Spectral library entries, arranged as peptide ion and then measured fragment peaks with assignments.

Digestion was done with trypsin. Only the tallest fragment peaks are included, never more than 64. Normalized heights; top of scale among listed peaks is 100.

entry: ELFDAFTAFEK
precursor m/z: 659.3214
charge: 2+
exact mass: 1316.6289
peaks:
• 120.0809  100 [immonium F]
• 123.0804  8
• 127.0867  8
• 129.0657  4
• 129.1021  10 [y1-18]
• 130.0653  7
• 130.0863  6 [y1-17]
• 133.0860  5
• 136.0755  19
• 147.1127  11 [y1]
• 159.0780  4 [DA-28 internal]
• 159.0917  10
• 171.1135  4
• 173.1284  4
• 175.1188  11
• 183.1495  4
• 187.0714  4 [DA internal]
• 188.0706  9
• 191.1054  3
• 197.1289  19
• 201.0222  9
• 201.1233  7
• 213.0871  4
• 215.1391  73 [a2]
• 217.0972  6
• 219.1020  9
• 225.1236  9 [b2-18]
• 233.0573  4
• 235.1079  7 [FD-28 internal]
• 240.1346  4
• 243.1338  17 [b2]
• 249.1244  4 [FT internal]
• 251.0675  43
• 258.1448  7 [y2-18]
• 263.1025  26 [FD internal]
• 272.1733  5
• 276.1551  10 [y2]
• 277.1176  6 [FE internal]
• 302.1500  7 [AFT-18 internal]
• 320.1603  8 [AFT internal]
• 334.1396  9 [FDA internal]
• 337.1634  11
• 372.1931  6 [b3-18]
• 373.1862  5
• 391.2032  3
• 423.2248  15 [y3]
• 435.1890  5 [DAFT internal]
• 441.2122  5
• 487.2196  10 [b4-18]
• 488.2165  11
• 494.2592  11 [y4]
• 506.2256  4
• 595.3091  19 [y5]
• 605.2345  14
• 635.2787  3
• 661.2934  4
• 720.4349  4
• 736.3748  5
• 742.3749  17 [y6]
• 813.4117  14 [y7]
• 871.4482  4
• 899.4327  6
• 928.4410  15 [y8]
• 1075.4982  7 [y9]
Certainty: secure, 99%

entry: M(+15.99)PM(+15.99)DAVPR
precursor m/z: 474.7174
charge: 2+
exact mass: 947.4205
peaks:
• 120.0810  37
• 127.0867  13
• 129.1022  32
• 130.0860  9
• 136.0757  66
• 147.1128  22
• 153.1023  14
• 157.1336  35
• 158.0922  14 [y1-17]
• 171.1127  11
• 173.0921  8
• 173.1281  9
• 175.1189  93 [y1]
• 181.0971  30 [b2-64]
• 185.1282  15
• 193.0970  33
• 197.1284  8
• 200.1025  11
• 215.1388  8
• 217.1005  7 [a2]
• 218.1498  12
• 230.0771  12
• 245.0950  14 [b2]
• 255.1447  29 [y2-17]
• 260.1968  13
• 267.1082  7
• 272.1715  64 [y2]
• 274.1867  14
• 275.9925  9
• 286.1512  10
• 292.1396  9
• 303.1777  14
• 329.1443  8
• 369.1999  21 [y7-64^2]
• 371.2399  26 [y3]
• 374.1925  37
• 385.2567  21
• 398.1001  14
• 401.1999  40 [y7^2]
• 402.2498  23
• 410.7191  100
• 433.7122  13
• 441.1440  7
• 442.2774  48 [y4]
• 442.7179  27 [p-64^2]
• 443.2697  10
• 443.7487  27
• 469.1762  11
• 502.2392  15
• 503.2970  22
• 508.2994  19
• 517.3108  9
• 519.2643  8
• 557.3043  53 [y5]
• 560.3190  11
• 582.3367  11
• 600.3464  41
• 640.3414  32 [y6-64]
• 704.3369  19 [y6]
• 737.3942  26 [y7-64]
• 750.4218  8
• 762.4169  10
• 801.3990  8 [y7]
• 802.4033  8
Certainty: secure, 99%